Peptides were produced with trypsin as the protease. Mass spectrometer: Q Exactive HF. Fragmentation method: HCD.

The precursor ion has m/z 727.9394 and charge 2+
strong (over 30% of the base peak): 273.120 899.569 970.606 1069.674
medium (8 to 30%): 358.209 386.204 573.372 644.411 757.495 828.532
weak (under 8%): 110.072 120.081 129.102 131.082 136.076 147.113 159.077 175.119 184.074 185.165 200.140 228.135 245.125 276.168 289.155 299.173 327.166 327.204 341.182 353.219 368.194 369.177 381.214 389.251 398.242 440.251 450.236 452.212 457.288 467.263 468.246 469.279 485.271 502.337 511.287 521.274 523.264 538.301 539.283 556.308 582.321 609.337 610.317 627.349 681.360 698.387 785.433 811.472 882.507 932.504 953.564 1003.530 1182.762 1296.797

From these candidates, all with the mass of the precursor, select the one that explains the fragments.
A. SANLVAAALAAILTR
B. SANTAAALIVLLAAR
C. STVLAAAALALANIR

SANLVAAALAAILTR (A). Ion matches (b and y): 22 for A, 5 for B and 1 for C.

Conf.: secure
Fragment assignments: y10 970.606; y11 1069.674; y9 899.569; b3 273.120; y8 828.532; b4 386.204; y7 757.495; y6 644.411; a4 358.209; y5 573.372; b5 485.271; y1 175.119; NL internal 228.135; y4 502.337; b2 159.077; y2 276.168; y12 1182.762; NL-CO internal 200.140; y3 389.251; NLV internal 327.204; b5-NH3 468.246; b8 698.387; b5-H2O 467.263; b4-H2O 368.194; b6 556.308; a3 245.125; b7 627.349; b6-NH3 539.283; ANLV internal 398.242; b7-NH3 610.317; b4-NH3 369.177; b6-H2O 538.301; a2 131.082; ANL internal 299.173; b9 811.472; b8-NH3 681.360; b7-H2O 609.337; b10 882.507; y13 1296.797